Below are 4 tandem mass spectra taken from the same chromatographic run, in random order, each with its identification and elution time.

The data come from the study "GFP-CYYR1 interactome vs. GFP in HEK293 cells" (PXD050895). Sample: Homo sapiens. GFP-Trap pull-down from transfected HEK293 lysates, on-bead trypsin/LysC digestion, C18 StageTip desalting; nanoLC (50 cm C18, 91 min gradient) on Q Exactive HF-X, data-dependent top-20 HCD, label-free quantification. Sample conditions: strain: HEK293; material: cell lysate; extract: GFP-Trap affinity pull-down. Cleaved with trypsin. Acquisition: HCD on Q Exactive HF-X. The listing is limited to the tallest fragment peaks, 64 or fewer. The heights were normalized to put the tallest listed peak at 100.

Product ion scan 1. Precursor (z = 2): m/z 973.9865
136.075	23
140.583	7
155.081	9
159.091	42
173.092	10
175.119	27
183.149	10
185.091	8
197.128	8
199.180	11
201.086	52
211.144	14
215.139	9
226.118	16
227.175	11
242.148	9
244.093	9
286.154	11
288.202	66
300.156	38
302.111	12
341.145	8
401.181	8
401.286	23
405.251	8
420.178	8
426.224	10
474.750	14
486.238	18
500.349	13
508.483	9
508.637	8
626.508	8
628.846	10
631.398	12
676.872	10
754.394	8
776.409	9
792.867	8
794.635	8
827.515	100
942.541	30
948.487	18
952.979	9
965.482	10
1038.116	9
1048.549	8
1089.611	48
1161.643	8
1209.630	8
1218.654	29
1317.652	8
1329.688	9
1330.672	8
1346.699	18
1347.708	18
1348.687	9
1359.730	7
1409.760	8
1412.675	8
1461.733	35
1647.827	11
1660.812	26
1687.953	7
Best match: AEVWDQEFDPVMVILR - confident
Peak identities:
136.075	23	unknown
140.583	7	unknown
155.081	9	unknown
159.091	42	W immonium
173.092	10	a2
175.119	27	y1
183.149	10	unknown
185.091	8	unknown
197.128	8	internal PV
199.180	11	internal IL-CO
201.086	52	b2
211.144	14	unknown
215.139	9	unknown
226.118	16	unknown
227.175	11	internal IL
242.148	9	unknown
244.093	9	internal DQ
286.154	11	internal VW
288.202	66	y2
300.156	38	b3
302.111	12	internal WD
341.145	8	unknown
401.181	8	internal VWD
401.286	23	y3
405.251	8	unknown
420.178	8	unknown
426.224	10	unknown
474.750	14	unknown
486.238	18	b4
500.349	13	y4
508.483	9	unknown
508.637	8	unknown
626.508	8	unknown
628.846	10	unknown
631.398	12	y5
676.872	10	unknown
754.394	8	unknown
776.409	9	unknown
792.867	8	unknown
794.635	8	unknown
827.515	100	y7
942.541	30	y8
948.487	18	unknown
952.979	9	unknown
965.482	10	precursor-NH3 2+
1038.116	9	unknown
1048.549	8	unknown
1089.611	48	y9
1161.643	8	unknown
1209.630	8	unknown
1218.654	29	y10
1317.652	8	unknown
1329.688	9	y11-NH3
1330.672	8	unknown
1346.699	18	y11
1347.708	18	y11 13C
1348.687	9	unknown
1359.730	7	unknown
1409.760	8	unknown
1412.675	8	unknown
1461.733	35	y12
1647.827	11	y13
1660.812	26	unknown
1687.953	7	unknown
RT (min): 103.0

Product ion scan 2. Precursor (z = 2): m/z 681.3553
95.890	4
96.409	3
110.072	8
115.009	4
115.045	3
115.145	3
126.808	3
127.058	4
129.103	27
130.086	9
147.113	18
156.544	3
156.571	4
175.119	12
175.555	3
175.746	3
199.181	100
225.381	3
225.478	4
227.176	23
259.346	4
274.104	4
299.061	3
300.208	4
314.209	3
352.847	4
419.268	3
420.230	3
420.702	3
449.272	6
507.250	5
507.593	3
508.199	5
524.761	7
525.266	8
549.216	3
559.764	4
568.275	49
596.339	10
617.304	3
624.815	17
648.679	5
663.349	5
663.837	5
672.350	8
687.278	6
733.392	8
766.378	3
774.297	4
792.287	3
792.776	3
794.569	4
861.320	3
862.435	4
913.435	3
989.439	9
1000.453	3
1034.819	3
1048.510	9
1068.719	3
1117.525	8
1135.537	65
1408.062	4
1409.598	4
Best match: LISGEEHFSSKK - confident
Peak identities:
95.890	4	unknown
96.409	3	unknown
110.072	8	H immonium
115.009	4	unknown
115.045	3	unknown
115.145	3	unknown
126.808	3	unknown
127.058	4	unknown
129.103	27	y1-H2O
130.086	9	y1-NH3
147.113	18	y1
156.544	3	unknown
156.571	4	unknown
175.119	12	unknown
175.555	3	unknown
175.746	3	unknown
199.181	100	a2
225.381	3	unknown
225.478	4	unknown
227.176	23	b2
259.346	4	unknown
274.104	4	internal SGE
299.061	3	unknown
300.208	4	unknown
314.209	3	b3
352.847	4	unknown
419.268	3	unknown
420.230	3	unknown
420.702	3	unknown
449.272	6	y4
507.250	5	unknown
507.593	3	unknown
508.199	5	unknown
524.761	7	y9 2+
525.266	8	y9 2+ 13C
549.216	3	unknown
559.764	4	y10-NH3 2+
568.275	49	y10 2+
596.339	10	y5
617.304	3	unknown
624.815	17	y11 2+
648.679	5	unknown
663.349	5	unknown
663.837	5	unknown
672.350	8	precursor-H2O 2+
687.278	6	unknown
733.392	8	y6
766.378	3	b7
774.297	4	unknown
792.287	3	unknown
792.776	3	unknown
794.569	4	unknown
861.320	3	unknown
862.435	4	y7
913.435	3	b8
989.439	9	unknown
1000.453	3	unknown
1034.819	3	unknown
1048.510	9	y9
1068.719	3	unknown
1117.525	8	y10-H2O
1135.537	65	y10
1408.062	4	unknown
1409.598	4	unknown
RT (min): 21.7

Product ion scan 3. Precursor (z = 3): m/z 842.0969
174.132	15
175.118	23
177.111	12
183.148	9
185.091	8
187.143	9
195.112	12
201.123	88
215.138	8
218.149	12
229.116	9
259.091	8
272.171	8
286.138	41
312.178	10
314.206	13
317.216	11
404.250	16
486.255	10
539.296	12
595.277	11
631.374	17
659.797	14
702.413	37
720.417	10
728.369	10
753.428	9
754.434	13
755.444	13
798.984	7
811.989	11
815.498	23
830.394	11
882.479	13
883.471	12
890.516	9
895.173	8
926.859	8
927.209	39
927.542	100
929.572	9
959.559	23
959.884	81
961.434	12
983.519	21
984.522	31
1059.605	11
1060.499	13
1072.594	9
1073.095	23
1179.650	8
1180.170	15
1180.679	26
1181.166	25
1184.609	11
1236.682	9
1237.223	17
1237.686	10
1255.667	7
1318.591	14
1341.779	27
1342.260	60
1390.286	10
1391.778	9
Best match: ELRETNSMVEEFMLLANISVAK - confident
Peak identities:
174.132	15	unknown
175.118	23	unknown
177.111	12	unknown
183.148	9	unknown
185.091	8	unknown
187.143	9	unknown
195.112	12	unknown
201.123	88	y2-NH3
215.138	8	a2
218.149	12	y2
229.116	9	unknown
259.091	8	unknown
272.171	8	unknown
286.138	41	unknown
312.178	10	unknown
314.206	13	unknown
317.216	11	y3
404.250	16	y4
486.255	10	unknown
539.296	12	unknown
595.277	11	b10 2+
631.374	17	y6
659.797	14	b11 2+
702.413	37	y7
720.417	10	unknown
728.369	10	unknown
753.428	9	unknown
754.434	13	unknown
755.444	13	unknown
798.984	7	unknown
811.989	11	unknown
815.498	23	y8
830.394	11	b7
882.479	13	unknown
883.471	12	unknown
890.516	9	unknown
895.173	8	unknown
926.859	8	unknown
927.209	39	unknown
927.542	100	unknown
929.572	9	unknown
959.559	23	unknown
959.884	81	unknown
961.434	12	b8
983.519	21	unknown
984.522	31	unknown
1059.605	11	y10
1060.499	13	b9
1072.594	9	unknown
1073.095	23	unknown
1179.650	8	unknown
1180.170	15	unknown
1180.679	26	unknown
1181.166	25	unknown
1184.609	11	unknown
1236.682	9	unknown
1237.223	17	unknown
1237.686	10	unknown
1255.667	7	unknown
1318.591	14	b11
1341.779	27	unknown
1342.260	60	unknown
1390.286	10	unknown
1391.778	9	unknown
RT (min): 100.2

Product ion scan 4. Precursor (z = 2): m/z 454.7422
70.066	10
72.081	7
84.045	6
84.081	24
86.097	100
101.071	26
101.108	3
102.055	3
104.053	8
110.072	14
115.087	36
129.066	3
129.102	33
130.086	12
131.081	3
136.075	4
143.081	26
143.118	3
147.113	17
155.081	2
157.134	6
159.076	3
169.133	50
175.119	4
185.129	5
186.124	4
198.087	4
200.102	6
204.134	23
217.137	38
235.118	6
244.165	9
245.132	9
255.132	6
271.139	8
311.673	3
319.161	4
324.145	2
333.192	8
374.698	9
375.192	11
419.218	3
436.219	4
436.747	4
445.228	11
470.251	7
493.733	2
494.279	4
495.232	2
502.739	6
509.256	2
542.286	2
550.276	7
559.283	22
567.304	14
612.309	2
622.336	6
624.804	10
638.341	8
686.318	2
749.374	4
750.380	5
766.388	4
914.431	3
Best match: AAQAPHWK - confident
Peak identities:
70.066	10	P immonium
72.081	7	unknown
84.045	6	Q-NH3 immonium
84.081	24	K-NH3 immonium
86.097	100	unknown
101.071	26	Q immonium
101.108	3	K immonium
102.055	3	unknown
104.053	8	unknown
110.072	14	H immonium
115.087	36	a2
129.066	3	unknown
129.102	33	y1-H2O
130.086	12	y1-NH3
131.081	3	unknown
136.075	4	unknown
143.081	26	b2
143.118	3	unknown
147.113	17	y1
155.081	2	unknown
157.134	6	unknown
159.076	3	unknown
169.133	50	unknown
175.119	4	unknown
185.129	5	unknown
186.124	4	unknown
198.087	4	unknown
200.102	6	unknown
204.134	23	unknown
217.137	38	unknown
235.118	6	unknown
244.165	9	unknown
245.132	9	unknown
255.132	6	unknown
271.139	8	b3
311.673	3	unknown
319.161	4	unknown
324.145	2	unknown
333.192	8	y2
374.698	9	unknown
375.192	11	y6-NH3 2+
419.218	3	y7 2+
436.219	4	unknown
436.747	4	unknown
445.228	11	unknown
470.251	7	y3
493.733	2	unknown
494.279	4	unknown
495.232	2	unknown
502.739	6	unknown
509.256	2	unknown
542.286	2	unknown
550.276	7	y4-NH3
559.283	22	unknown
567.304	14	y4
612.309	2	unknown
622.336	6	unknown
624.804	10	unknown
638.341	8	y5
686.318	2	unknown
749.374	4	y6-NH3
750.380	5	unknown
766.388	4	unknown
914.431	3	unknown
RT (min): 21.0